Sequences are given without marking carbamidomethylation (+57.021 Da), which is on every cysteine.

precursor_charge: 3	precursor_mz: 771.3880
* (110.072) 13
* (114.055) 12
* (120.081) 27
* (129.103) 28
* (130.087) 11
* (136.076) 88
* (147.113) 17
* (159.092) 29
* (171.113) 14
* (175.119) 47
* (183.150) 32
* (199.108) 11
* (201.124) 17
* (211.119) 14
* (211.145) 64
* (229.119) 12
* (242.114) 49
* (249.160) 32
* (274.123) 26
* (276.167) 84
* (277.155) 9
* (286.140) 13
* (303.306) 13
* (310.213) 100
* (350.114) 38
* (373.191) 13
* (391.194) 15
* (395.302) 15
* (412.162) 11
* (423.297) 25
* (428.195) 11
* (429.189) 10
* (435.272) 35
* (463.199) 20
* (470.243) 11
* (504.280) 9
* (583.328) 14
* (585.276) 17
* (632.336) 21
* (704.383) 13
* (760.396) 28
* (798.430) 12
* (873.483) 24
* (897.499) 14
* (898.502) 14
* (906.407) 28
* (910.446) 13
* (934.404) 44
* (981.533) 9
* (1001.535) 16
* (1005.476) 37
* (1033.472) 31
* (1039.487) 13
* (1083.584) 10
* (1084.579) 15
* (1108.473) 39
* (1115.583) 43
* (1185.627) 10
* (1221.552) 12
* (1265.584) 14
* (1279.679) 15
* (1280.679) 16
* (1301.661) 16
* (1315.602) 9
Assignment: RQNGEEGYVPTTYIDVTLEK
ID confidence: 90%
PTMs: none; Calculated monoisotopic mass: 2311.1332 Da; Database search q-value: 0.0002; Measured neutral mass: 2311.142 Da; Residues whose order the peaks leave open: R1-E5, E6-Y8, P10-I14, D15-E19
Identified fragments:
- y1-18, 129.10
- y1-17, 130.09
- Imm-Y, 136.08
- y1, 147.11
- b5, 585.28
- y6, 704.38
- a8, 906.41
- b8, 934.40
- a9, 1005.48
- b9, 1033.47
- y11, 1279.68
- y11 13C, 1280.68
- b12-17, 1315.60

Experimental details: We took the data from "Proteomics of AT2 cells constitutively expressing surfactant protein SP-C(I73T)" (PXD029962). Source organism: Mus musculus. Recorded for this sample: strain: C57BL/6J; material: isolated lung alveolar type 2 cells; genotype: Sftpc I73T knock-in (I73T/CreERT). Proteolysis was carried out with trypsin. Fragmentation: HCD; instrument: Q Exactive HF.